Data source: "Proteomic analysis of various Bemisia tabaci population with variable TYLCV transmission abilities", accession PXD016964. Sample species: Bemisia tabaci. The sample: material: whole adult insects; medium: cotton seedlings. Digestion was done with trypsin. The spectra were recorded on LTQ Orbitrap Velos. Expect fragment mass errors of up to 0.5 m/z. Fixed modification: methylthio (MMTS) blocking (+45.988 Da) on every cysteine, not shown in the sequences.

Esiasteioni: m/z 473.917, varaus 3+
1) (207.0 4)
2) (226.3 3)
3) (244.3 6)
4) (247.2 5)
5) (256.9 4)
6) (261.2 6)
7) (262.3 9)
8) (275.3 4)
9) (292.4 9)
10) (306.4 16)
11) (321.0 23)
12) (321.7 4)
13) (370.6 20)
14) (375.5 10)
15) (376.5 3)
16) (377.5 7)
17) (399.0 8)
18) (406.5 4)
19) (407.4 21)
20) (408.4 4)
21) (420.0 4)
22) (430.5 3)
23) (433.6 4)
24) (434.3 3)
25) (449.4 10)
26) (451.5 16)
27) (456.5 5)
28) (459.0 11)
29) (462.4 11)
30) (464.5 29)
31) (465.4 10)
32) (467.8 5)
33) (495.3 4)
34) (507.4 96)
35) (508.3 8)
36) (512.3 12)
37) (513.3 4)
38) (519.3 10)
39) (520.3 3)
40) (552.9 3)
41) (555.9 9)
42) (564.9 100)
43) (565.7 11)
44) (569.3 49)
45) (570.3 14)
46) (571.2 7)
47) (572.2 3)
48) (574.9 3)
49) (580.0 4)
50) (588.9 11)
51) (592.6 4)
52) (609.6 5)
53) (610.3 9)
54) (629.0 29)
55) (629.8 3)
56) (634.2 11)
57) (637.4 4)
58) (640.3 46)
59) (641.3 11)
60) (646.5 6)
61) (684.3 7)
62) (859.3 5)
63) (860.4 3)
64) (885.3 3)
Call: YKDGPPKDQFPK
How sure: 0.90
Not ruled out: none
PTMs: none; Monoisotopic mass: 1418.7194 Da; Share of listed intensity explained: 45%; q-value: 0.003; Species: Bemisia tabaci; Neutral mass: 1418.729 Da
Marked peaks: y2 at 244.3, b2-NH3 at 275.3, b2 at 292.4, b6-H2O++ at 321.0, b3 at 407.4, b3 iso1 at 408.4, y7++ at 430.5, b8++ at 451.5, b4 at 464.5, b4 iso1 at 465.4, y9++ at 507.4, y4 at 519.3, y4 iso1 at 520.3, y10++ at 564.9, b10++ at 588.9, b11++ at 637.4